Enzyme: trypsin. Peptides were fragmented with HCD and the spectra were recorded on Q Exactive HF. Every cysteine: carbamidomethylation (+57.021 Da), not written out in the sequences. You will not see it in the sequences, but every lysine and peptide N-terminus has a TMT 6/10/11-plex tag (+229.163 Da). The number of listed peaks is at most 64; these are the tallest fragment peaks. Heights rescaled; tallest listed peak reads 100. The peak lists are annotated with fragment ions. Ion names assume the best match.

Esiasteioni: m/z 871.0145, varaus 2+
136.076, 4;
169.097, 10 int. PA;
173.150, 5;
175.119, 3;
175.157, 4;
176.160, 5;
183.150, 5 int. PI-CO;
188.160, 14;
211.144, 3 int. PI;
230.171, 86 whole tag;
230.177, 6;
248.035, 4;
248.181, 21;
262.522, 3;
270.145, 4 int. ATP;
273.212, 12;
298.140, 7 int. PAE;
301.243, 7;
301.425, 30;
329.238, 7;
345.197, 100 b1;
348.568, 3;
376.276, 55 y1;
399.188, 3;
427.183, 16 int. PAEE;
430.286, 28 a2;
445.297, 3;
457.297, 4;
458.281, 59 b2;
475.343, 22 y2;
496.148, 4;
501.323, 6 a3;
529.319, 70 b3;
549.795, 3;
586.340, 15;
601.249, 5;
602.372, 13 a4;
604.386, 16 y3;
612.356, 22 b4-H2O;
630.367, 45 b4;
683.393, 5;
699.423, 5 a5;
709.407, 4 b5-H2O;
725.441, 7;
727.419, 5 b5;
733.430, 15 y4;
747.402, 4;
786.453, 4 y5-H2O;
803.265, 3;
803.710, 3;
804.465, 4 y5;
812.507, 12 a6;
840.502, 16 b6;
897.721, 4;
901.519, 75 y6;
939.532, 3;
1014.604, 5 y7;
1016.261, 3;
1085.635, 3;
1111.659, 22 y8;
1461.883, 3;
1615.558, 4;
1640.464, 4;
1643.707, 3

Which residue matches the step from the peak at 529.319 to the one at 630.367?
That is a gap of 101.048, so it matches threonine (T) (residue mass 101.048).

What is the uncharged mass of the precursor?
Result 1740.014 Da; calc: (m/z − 1.00728) × 2.

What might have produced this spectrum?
{"DIATPIPAEEVK": 0.99}

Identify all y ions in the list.
y1, y2, y3, y4, y5, y6, y7 and y8.